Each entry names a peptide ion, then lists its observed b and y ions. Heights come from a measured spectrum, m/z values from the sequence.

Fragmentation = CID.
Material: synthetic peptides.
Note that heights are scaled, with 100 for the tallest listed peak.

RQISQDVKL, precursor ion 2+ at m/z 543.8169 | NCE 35
243.1452; 3 <b4^2> | 260.1969; 19 <y2> | 359.2653; 44 <y3> | 364.6879; 2 <b6^2> | 398.2510; 7 <b3> | 414.2221; 2 <b7^2> | 465.7664; 2 <y8^2> | 474.2922; 2 <y4> |
478.2696; 5 <b8^2> | 485.2831; 3 <b4> | 613.3416; 3 <b5> | 689.3828; 3 <y6> | 728.3686; 100 <b6> | 827.4370; 96 <b7> | 955.5320; 3 <b8>

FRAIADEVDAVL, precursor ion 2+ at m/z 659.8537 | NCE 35
231.1703; 2 <y2> | 304.1768; 1 <b2> | 488.2980; 3 <b4> | 509.2536; 2 <b9^2> | 544.7722; 36 <b10^2> | 559.3351; 9 <b5> | 586.3195; 4 <y11^2> | 594.3064; 100 <b11^2> |
674.3621; 4 <b6> | 803.4046; 2 <b7> | 902.4730; 6 <b8> | 1017.5000; 3 <b9> | 1088.5371; 24 <b10> | 1187.6055; 2 <b11>

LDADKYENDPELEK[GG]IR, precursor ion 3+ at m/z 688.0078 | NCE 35
229.1183; 3 <b2> | 272.1423; 1 <b5^2> | 288.2030; 6 <y2> | 300.1554; 2 <b3> | 330.1954; 1 <y4^2> | 386.7374; 6 <y5^2> | 415.1823; 4 <b4> | 475.2167; 3 <b8^2> |
499.7851; 100 <y7^2> | 530.3409; 15 <y3> | 532.7302; 6 <b9^2> | 543.2773; 4 <b5> | 557.2986; 5 <y8^2> | 581.2566; 5 <b10^2> | 614.3200; 6 <y9^2> | 645.7779; 11 <b11^2> |
659.3835; 40 <y4> | 678.8413; 19 <y10^2> | 702.3199; 4 <b12^2> | 706.3406; 2 <b6> | 760.3730; 3 <y11^2> | 766.8412; 5 <b13^2> | 772.4676; 26 <y5> | 824.4205; 8 <y12^2> |
835.3832; 3 <b7> | 881.9340; 6 <y13^2> | 887.9102; 7 <b14^2> | 901.5101; 11 <y6> | 917.4525; 29 <y14^2> | 944.4521; 7 <b15^2> | 949.4261; 5 <b8> | 974.9660; 7 <y15^2> |
998.5629; 12 <y7> | 1064.4531; 43 <b9> | 1113.5898; 1 <y8> | 1227.6328; 1 <y9> | 1290.5485; 4 <b11>

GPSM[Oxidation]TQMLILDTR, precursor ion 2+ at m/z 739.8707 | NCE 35
242.1135; 2 <b3> | 276.1666; 78 <y2> | 389.1489; 6 <b4> | 391.1936; 30 <y3> | 490.1966; 4 <b5> | 504.2776; 77 <y4> | 545.7999; 2 <y9^2> | 617.3617; 60 <y5> |
618.2552; 28 <b6> | 619.3176; 12 <y10^2> | 662.8336; 5 <y11^2> | 711.3600; 19 <y12^2> | 730.4457; 100 <y6> | 749.2957; 3 <b7> | 861.4863; 50 <y7> | 862.3798; 39 <b8> |
975.4638; 45 <b9> | 989.5448; 30 <y8> | 1088.5479; 27 <b10> | 1090.5925; 38 <y9> | 1203.5748; 50 <b11> | 1237.6279; 5 <y10> | 1304.6224; 4 <b12> | 1324.6599; 10 <y11>

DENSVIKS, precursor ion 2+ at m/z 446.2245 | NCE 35
234.1448; 65 <y2> | 245.0768; 39 <b2> | 267.1683; 1 <y5^2> | 324.1898; 2 <y6^2> | 347.2289; 37 <y3> | 359.1198; 8 <b3> | 388.7111; 2 <y7^2> | 393.7032; 41 <b7^2> |
533.3293; 18 <y5> | 545.2202; 36 <b5> | 647.3723; 57 <y6> | 658.3043; 100 <b6> | 786.3992; 33 <b7>

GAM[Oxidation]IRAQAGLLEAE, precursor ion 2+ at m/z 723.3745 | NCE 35
219.0975; 4 <y2> | 276.1013; 1 <b3> | 348.1401; 7 <y3> | 461.2242; 17 <y4> | 493.2660; 7 <b10^2> | 529.2855; 4 <y10^2> | 545.2864; 9 <b5> | 549.8080; 11 <b11^2> |
574.3083; 3 <y5> | 585.8275; 7 <y11^2> | 614.3293; 70 <b12^2> | 616.3235; 6 <b6> | 631.3297; 11 <y6> | 649.8479; 100 <b13^2> | 659.3452; 4 <y12^2> | 694.8638; 1 <y13^2> |
702.3668; 15 <y7> | 744.3821; 17 <b7> | 815.4193; 20 <b8> | 830.4254; 4 <y8> | 872.4407; 5 <b9> | 901.4625; 7 <y9> | 985.5248; 41 <b10> | 1057.5636; 3 <y10> |
1098.6088; 30 <b11> | 1170.6477; 2 <y11> | 1227.6514; 9 <b12>

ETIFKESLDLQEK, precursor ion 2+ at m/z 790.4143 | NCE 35
231.0975; 3 <b2> | 276.1554; 14 <y2> | 344.1816; 6 <b3> | 404.2140; 7 <y3> | 474.7555; 3 <b8^2> | 491.2500; 6 <b4> | 517.2980; 82 <y4> | 545.2930; 10 <y9^2> |
618.8271; 24 <y10^2> | 619.3450; 3 <b5> | 632.3250; 29 <y5> | 675.3692; 25 <y11^2> | 717.3616; 4 <b12^2> | 725.8930; 26 <y12^2> | 745.4091; 17 <y6> | 748.3876; 18 <b6> |
832.4411; 58 <y7> | 835.4196; 7 <b7> | 948.5037; 7 <b8> | 961.4836; 100 <y8> | 1063.5306; 44 <b9> | 1089.5786; 50 <y9> | 1176.6146; 10 <b10> | 1236.6471; 29 <y10> |
1304.6732; 10 <b11> | 1349.7311; 4 <y11> | 1433.7158; 10 <b12>

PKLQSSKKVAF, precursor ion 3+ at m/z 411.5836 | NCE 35
166.0863; 29 <y1> | 226.1550; 11 <b2> | 237.1234; 5 <y2> | 296.6945; 1 <y5^2> | 321.1845; 2 <b6^2> | 336.1918; 2 <y3> | 339.2391; 7 <b3> | 340.2105; 5 <y6^2> |
383.7265; 6 <y7^2> | 385.2320; 2 <b7^2> | 447.7558; 3 <y8^2> | 449.2794; 4 <b8^2> | 464.2867; 5 <y4> | 467.2976; 3 <b4> | 498.8137; 14 <b9^2> | 504.2979; 100 <y9^2> |
534.3322; 40 <b10^2> | 554.3297; 1 <b5> | 568.3453; 44 <y10^2> | 592.3817; 4 <y5> | 641.3617; 2 <b6> | 679.4138; 3 <y6> | 766.4457; 7 <y7> | 769.4567; 1 <b7>

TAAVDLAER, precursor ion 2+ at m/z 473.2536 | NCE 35
173.0921; 27 <b2> | 175.1190; 8 <y1> | 244.1292; 25 <b3> | 244.6450; 3 <y4^2> | 304.1616; 9 <y2> | 343.1976; 23 <b4> | 351.6927; 1 <y6^2> | 375.1987; 17 <y3> |
387.2112; 33 <y7^2> | 422.7298; 3 <y8^2> | 458.2245; 15 <b5> | 488.2827; 13 <y4> | 571.3086; 9 <b6> | 603.3097; 69 <y5> | 642.3457; 7 <b7> | 702.3781; 38 <y6> |
771.3883; 4 <b8> | 773.4152; 100 <y7> | 844.4523; 1 <y8>

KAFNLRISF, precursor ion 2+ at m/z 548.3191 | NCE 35
166.0863; 14 <y1> | 200.1394; 6 <b2> | 253.1183; 8 <y2> | 347.2078; 3 <b3> | 366.2024; 8 <y3> | 375.2189; 6 <y6^2> | 422.2636; 6 <b7^2> | 448.7531; 6 <y7^2> |
461.2507; 8 <b4> | 465.7796; 100 <b8^2> | 484.2716; 3 <y8^2> | 522.3035; 17 <y4> | 635.3875; 6 <y5> | 749.4304; 11 <y6> | 896.4988; 53 <y7> | 930.5519; 11 <b8> |
967.5359; 61 <y8>

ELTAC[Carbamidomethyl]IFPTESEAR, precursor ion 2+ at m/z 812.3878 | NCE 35
246.1561; 2 <y2> | 344.1816; 2 <b3> | 375.1987; 2 <y3> | 415.2187; 2 <b4> | 462.2307; 7 <y4> | 575.2494; 8 <b5> | 591.2733; 3 <y5> | 605.2820; 5 <y10^2> |
640.8006; 3 <y11^2> | 688.3334; 17 <b6> | 691.3245; 12 <y12^2> | 692.3210; 6 <y6> | 747.8665; 1 <y13^2> | 789.3737; 100 <y7> | 835.4019; 12 <b7> | 932.4546; 3 <b8> |
936.4421; 89 <y8> | 1033.5023; 2 <b9> | 1049.5262; 21 <y9> | 1162.5449; 3 <b10> | 1209.5569; 20 <y10> | 1280.5940; 7 <y11> | 1378.6195; 1 <b12> | 1381.6416; 2 <y12> |
1449.6566; 2 <b13>